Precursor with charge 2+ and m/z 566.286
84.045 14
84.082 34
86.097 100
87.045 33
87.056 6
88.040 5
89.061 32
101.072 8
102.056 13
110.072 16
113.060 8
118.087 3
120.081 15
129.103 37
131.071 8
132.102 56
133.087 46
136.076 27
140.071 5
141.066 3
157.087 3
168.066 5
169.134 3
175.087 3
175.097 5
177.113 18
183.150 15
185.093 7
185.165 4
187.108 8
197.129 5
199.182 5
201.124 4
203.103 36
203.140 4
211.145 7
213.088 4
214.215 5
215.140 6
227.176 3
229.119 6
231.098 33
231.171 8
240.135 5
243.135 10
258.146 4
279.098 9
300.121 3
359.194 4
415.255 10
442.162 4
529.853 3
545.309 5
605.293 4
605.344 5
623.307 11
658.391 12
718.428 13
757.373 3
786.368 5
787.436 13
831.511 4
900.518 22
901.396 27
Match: KETTYYDVL
Estimated probability: 99%
Could also be: none
Molecular formula: C52H78N10O18
Calculated monoisotopic mass: 1130.5496 Da
Explained intensity: 38%
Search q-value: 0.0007
Taxon: Homo sapiens
Residues the ladder does not order: K1-E2, T4-Y5
What each peak is: imm E-18 = 84.05, imm K-17 = 84.08, imm L/I = 86.10, imm D = 88.04, imm E = 102.06, y1 = 132.10, imm Y = 136.08, y2 = 231.17, b2-18 = 240.14, b2 = 258.15, b3 = 359.19, int. YYD = 442.16, b5-18 = 605.29, b5 = 623.31, b6 = 786.37, b7 = 901.40

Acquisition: The sample comes from Homo sapiens. Sample conditions: strain: HAP1; material: cultured cells; extract: HLA class I immunopeptides (W6/32 immunoprecipitation). The peptides went into the measurement without being digested by a protease. MS instrument: Q Exactive HF | fragmentation: HCD.